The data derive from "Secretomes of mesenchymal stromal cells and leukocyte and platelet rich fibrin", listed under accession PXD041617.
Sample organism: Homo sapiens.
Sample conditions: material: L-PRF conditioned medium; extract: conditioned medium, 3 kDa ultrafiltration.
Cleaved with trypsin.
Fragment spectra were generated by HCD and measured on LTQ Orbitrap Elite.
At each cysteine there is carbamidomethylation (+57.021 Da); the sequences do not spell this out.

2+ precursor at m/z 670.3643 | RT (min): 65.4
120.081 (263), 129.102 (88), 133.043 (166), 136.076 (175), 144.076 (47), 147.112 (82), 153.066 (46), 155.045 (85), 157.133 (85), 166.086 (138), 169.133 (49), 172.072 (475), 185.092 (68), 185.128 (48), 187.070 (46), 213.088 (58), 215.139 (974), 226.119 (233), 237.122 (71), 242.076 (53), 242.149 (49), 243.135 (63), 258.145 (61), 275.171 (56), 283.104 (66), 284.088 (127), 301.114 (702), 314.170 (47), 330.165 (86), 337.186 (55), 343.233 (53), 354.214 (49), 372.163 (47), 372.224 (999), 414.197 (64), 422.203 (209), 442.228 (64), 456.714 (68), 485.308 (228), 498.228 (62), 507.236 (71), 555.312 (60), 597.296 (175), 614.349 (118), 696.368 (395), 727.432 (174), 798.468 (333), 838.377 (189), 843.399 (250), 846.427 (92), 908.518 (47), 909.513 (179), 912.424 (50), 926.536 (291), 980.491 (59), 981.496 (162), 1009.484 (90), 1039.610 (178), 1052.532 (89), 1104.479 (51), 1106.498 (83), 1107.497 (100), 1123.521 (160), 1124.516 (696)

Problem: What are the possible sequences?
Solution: NGEIQALELPQK [firm, 99%]

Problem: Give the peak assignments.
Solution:
147.11 y1
275.17 y2
372.22 y3
485.31 y4
614.35 y5
727.43 y6
798.47 y7
926.54 y8
1039.61 y9
172.07 b2
301.11 b3
414.20 b4
129.10 y1-18
258.15 y2-17
354.21 y3-18
908.52 y8-18
155.05 b2-17
283.10 b3-18
284.09 b3-17
144.08 a2
157.13 internal AL-28
185.13 internal AL
187.07 internal GE
215.14 internal EI-28
226.12 internal PQ
242.15 internal IQ
243.14 internal EI
314.17 internal ALE
442.23 internal EIQA

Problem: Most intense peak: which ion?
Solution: m/z 372.224, ion y3, the last 3 residues (PQK), charge 1+.